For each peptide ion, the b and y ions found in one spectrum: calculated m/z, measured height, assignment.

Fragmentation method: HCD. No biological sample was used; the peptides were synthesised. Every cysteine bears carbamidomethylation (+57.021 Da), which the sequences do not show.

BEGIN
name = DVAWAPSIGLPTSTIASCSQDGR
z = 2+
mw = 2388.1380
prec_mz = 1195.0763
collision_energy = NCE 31
# mass	Height	assignment
175.119	36	y1
215.103	182	b2
232.140	144	y2
286.140	380	b3
472.219	272	b4
475.226	27	y4
543.256	389	b5
562.258	64	y5
690.315	79	y13++
722.289	53	y6
809.321	149	y7
831.909	34	y16++
880.358	177	y8
897.446	29	b9
923.952	167	y18++
959.470	53	y19++
993.442	65	y9
1094.490	56	y10
1181.521	76	y11
1282.569	36	y12
1379.622	999	y13
1492.706	73	y14
1549.728	425	y15
1662.812	39	y16
1749.844	26	y17
1846.896	399	y18
1917.933	45	y19
END

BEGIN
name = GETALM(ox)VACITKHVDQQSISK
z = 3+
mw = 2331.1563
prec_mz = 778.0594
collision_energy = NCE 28
# mass	Height	assignment
147.113	84	y1
187.071	355	b2
234.145	226	y2
288.119	376	b3
347.229	43	y3
359.156	230	b4
434.261	50	y4
472.240	120	b5
521.270	139	y9++
562.320	33	y5
585.317	58	y10++
619.276	61	b6
635.841	73	y11++
690.378	181	y6
692.383	86	y12++
714.852	35	b13++
718.344	58	b7
764.387	41	b14++
772.398	645	y13++
805.405	255	y7
807.917	679	y14++
857.451	790	y15++
904.473	164	y8
930.969	999	y16++
987.511	678	y17++
1023.030	331	y18++
1041.532	344	y9
1073.553	141	y19++
1169.627	69	y10
1270.675	68	y11
1383.759	28	y12
END

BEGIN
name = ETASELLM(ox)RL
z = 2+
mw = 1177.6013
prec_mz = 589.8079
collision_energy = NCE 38
# mass	Height	assignment
132.102	39	y1
231.098	252	b2
288.203	324	y2
302.135	59	b3
331.207	35	y5++
389.167	29	b4
435.238	619	y3
548.323	999	y4
661.407	801	y5
790.449	351	y6
877.481	526	y7
948.518	310	y8
1049.566	22	y9
END

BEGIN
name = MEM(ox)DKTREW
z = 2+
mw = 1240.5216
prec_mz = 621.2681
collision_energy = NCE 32
# mass	Height	assignment
205.097	90	y1
261.090	854	b2
454.702	135	b7++
490.241	293	y3
491.227	999	y7++
519.223	180	b8++
523.153	165	b4
555.748	488	y8++
591.289	797	y4
719.383	790	y5
834.410	883	y6
981.446	465	y7
1110.488	188	y8
END

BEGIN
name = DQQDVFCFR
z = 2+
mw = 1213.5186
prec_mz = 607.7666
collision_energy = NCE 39
# mass	Height	assignment
175.119	336	y1
244.093	611	b2
315.147	13	y4++
322.187	246	y2
372.151	58	b3
482.218	471	y3
487.178	55	b4
629.286	999	y4
728.355	747	y5
843.382	607	y6
971.440	417	y7
END

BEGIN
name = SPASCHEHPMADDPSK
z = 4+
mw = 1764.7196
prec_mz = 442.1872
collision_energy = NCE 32
# mass	Height	assignment
147.113	231	y1
166.102	32	y3++
185.092	170	b2
234.145	248	y2
256.129	46	b3
320.629	14	b6++
331.198	999	y3
430.695	193	y8++
446.225	102	y4
453.680	99	b8++
502.206	32	b9++
504.207	25	y13+++
527.886	53	y14+++
561.251	79	y5
567.726	15	b10++
603.245	24	b11++
632.275	303	y11++
632.289	303	y6
660.758	30	b12++
712.290	28	y12++
718.272	33	b13++
755.806	61	y13++
763.329	120	y7
769.293	29	b7
791.325	84	y14++
860.382	122	y8
906.352	31	b8
END

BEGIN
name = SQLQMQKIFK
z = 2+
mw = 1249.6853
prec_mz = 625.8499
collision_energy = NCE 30
# mass	Height	assignment
147.113	193	y1
216.098	999	b2
294.181	307	y2
329.182	208	b3
407.265	82	y3
457.241	59	b4
461.763	32	y7++
518.305	282	y8++
535.360	119	y4
582.334	38	y9++
588.281	43	b5
663.419	119	y5
716.340	45	b6
794.459	375	y6
844.435	44	b7
922.518	337	y7
957.519	154	b8
1035.602	515	y8
1104.587	66	b9
END

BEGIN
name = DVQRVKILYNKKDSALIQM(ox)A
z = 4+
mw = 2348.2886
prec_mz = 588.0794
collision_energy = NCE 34
# mass	Height	assignment
215.103	153	b2
237.090	660	y2
250.135	16	b4++
343.161	12	b3
363.716	49	b6++
365.149	76	y3
420.259	339	b7++
476.801	154	b8++
495.968	87	b12+++
499.262	139	b4
504.269	13	y13+++
534.310	87	b13+++
558.332	57	b9++
563.321	47	b14+++
587.000	228	b15+++
598.331	166	b5
615.354	511	b10++
624.695	999	b16+++
662.390	409	b17+++
679.401	103	b11++
705.076	84	b18+++
726.426	283	b6
743.449	36	b12++
800.962	33	b13++
839.510	106	b7
844.478	24	b14++
879.997	109	b15++
936.539	310	b16++
952.594	45	b8
993.081	94	b17++
1115.657	23	b9
END

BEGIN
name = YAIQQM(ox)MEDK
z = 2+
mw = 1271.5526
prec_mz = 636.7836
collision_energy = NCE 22
# mass	Height	assignment
147.113	78	y1
235.108	602	b2
262.140	170	y2
348.192	199	b3
391.182	62	y3
463.191	89	y7++
476.250	99	b4
519.733	999	y8++
522.223	120	y4
555.252	69	y9++
604.309	82	b5
669.258	179	y5
751.344	56	b6
797.317	350	y6
925.375	618	y7
1011.427	57	b8
1038.459	446	y8
1109.497	87	y9
1126.454	54	b9
END

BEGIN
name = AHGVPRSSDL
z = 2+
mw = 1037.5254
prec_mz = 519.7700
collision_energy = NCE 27
# mass	Height	assignment
132.102	10	y1
209.103	677	b2
247.129	4	y2
266.125	135	b3
353.193	4	b7++
365.193	189	b4
396.709	8	b8++
454.223	110	b9++
462.246	3	b5
484.251	524	y9++
577.294	5	y5
674.347	403	y6
773.415	75	y7
792.411	4	b8
830.437	999	y8
907.438	9	b9
967.496	9	y9
END